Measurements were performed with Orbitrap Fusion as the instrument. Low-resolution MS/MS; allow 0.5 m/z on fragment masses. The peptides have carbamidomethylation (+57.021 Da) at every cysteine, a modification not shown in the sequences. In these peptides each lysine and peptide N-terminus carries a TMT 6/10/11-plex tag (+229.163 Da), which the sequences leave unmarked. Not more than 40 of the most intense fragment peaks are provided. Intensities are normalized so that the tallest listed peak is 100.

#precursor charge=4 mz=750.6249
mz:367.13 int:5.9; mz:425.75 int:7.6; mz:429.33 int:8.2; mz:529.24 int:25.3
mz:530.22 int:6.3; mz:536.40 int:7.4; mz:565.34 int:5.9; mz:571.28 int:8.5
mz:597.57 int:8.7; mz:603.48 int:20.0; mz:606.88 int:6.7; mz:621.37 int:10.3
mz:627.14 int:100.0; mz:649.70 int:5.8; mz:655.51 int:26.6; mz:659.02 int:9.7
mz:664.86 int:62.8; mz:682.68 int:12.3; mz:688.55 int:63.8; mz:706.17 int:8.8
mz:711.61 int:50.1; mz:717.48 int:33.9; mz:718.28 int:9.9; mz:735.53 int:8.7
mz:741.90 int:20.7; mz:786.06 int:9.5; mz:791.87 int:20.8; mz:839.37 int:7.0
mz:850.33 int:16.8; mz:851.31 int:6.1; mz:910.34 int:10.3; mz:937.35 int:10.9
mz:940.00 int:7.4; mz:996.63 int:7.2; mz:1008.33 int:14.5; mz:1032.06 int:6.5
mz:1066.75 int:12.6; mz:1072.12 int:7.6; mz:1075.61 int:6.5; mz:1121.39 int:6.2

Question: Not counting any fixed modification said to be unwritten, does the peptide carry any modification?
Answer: The answer is yes: phosphorylation on S23.

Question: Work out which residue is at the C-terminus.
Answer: R, that is, arginine.

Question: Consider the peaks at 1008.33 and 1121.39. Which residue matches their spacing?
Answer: The gap amounts to 113.06; the matching residue is leucine or isoleucine (L/I) at residue mass 113.08.

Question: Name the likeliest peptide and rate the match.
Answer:
1. HPGAHQGNLASGLHSNAIASPGS[Phospho]PSLGR 95%

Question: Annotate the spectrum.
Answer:
b1: 367.13
y8++: 425.75
b6++: 429.33
y5: 529.24
y5 isotope: 530.22
b14+++: 536.40
b9++: 571.28
b16+++: 603.48
b10++: 606.88
b17+++: 627.14
b18+++: 664.86
b19+++ or y14-H2O++: 688.55
b20+++: 717.48
b13++: 735.53
b23-H3PO4+++: 791.87
y8: 850.33
y8 isotope: 851.31
y10-H3PO4: 910.34
y9: 937.35
b17++: 940.00
b18++: 996.63
y10: 1008.33
b19++: 1032.06
b20-H2O++: 1066.75
y22++: 1072.12
b20++: 1075.61
y11: 1121.39